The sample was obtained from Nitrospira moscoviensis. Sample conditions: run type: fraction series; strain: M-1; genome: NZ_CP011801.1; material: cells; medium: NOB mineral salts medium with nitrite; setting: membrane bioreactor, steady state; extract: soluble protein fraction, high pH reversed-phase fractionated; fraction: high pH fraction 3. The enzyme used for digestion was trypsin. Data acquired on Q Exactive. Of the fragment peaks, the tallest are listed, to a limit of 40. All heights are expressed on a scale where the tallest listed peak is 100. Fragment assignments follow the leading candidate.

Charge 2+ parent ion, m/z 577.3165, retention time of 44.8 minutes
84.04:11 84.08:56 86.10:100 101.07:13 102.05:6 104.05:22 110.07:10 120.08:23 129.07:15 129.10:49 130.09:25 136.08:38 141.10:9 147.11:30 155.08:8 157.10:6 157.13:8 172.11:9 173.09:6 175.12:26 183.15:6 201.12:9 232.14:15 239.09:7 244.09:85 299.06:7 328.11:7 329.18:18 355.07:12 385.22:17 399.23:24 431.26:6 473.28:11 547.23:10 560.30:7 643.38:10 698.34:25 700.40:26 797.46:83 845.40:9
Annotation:
m/z 86.10: imm(L/I)
m/z 244.09: b3+
m/z 797.46: y9+
m/z 129.10: internal GV-CO
m/z 700.40: y8+
m/z 175.12: y1+
m/z 399.23: y9++
m/z 385.22: y4-NH3+
m/z 129.07: b2+
m/z 101.07: a2+
m/z 473.28: y5+
m/z 643.38: y7+
m/z 155.08: internal PG
m/z 157.10: internal GV
Peptide: AGDLPGGIAAGVR (confidence 99%)
Modifications: none; Error: -5.8 ppm; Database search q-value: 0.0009; Taxon: Nitrospira moscoviensis; Residues whose order the peaks leave open: A1-G2, G7-I8, A9-V12